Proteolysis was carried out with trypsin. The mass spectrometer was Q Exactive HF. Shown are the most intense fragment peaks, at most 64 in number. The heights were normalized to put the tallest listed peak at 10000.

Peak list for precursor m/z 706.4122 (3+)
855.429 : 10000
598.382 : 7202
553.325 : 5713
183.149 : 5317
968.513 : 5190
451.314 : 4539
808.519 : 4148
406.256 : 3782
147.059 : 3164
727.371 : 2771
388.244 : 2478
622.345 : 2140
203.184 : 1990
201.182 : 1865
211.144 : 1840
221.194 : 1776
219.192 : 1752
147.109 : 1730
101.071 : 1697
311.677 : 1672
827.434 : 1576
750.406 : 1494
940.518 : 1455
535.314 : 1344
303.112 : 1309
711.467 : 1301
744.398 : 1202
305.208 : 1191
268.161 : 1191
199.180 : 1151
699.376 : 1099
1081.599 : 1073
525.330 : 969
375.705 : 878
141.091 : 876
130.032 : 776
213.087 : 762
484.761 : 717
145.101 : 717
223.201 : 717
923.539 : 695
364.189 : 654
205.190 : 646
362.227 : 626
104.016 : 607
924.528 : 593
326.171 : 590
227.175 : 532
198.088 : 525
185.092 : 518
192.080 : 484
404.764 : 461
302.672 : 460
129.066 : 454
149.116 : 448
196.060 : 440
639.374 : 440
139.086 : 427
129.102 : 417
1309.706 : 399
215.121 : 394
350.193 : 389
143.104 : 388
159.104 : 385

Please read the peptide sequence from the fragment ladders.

The neutral mass of the precursor (m/z 706.4122, 3+) is 2116.215 Da.

y series from the C-terminal end, starting value H2O + H+ (19.018):
y1 451.314: +432.296 = K(+304.21)
y2 598.382: +147.068 = F
y3 711.467: +113.085 = L/I
y4 808.519: +97.052 = P
y5 923.539: +115.020 = D
From the final y ion to the whole peptide (MH+): 1193.68 = a gap, not read here

From a start of one proton (1.007), the b ions read from the N-terminal end:
b1 406.256: +405.249 = T with the terminal +304.21
b2 553.325: +147.069 = F
b? 727.371: +174.046 = tentatively S + S
b? 855.429: +128.058 = Q
b? 968.513: +113.084 = L/I
b? 1081.599: +113.086 = L/I
b? 1309.706: +228.107 = a gap that could be D + L/I, or E + V, or M + P

b 1081.599 plus y 923.539 differs from the neutral mass plus two protons by 113.09 = L/I

Reading, N- to C-terminus: (+304.21)-TF[gap 174.046]QLLLDPLFK(+304.21) (unresolved stretches are given as masses). Mass does not tell L from I, so L stands for either.

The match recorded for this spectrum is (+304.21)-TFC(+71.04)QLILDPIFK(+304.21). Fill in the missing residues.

174.046 = C(+71.04) (calculated 174.046)
The whole peptide comes to 2116.222 Da, against 2116.215 measured.

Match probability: 0.90
Assigned peaks: 451.314: y1 | 598.382: y2 | 711.467: y3 | 808.519: y4 | 404.764: y4²⁺ | 923.539: y5 | 406.256: b1 | 553.325: b2 | 727.371: b3 | 855.429: b4 | 968.513: b5 | 1081.599: b6 | 1309.706: b8 | 535.314: b2-H2O | 525.330: a2 | 699.376: a3 | 827.434: a4 | 940.518: a5 | 183.149: int PI-CO | 185.092: int DP-CO | 199.180: int LI-CO | 211.144: int PI | 213.087: int DP | 227.175: int LI | 303.112: int C(+71.04)Q | 326.171: int LDP | 101.071: imm Q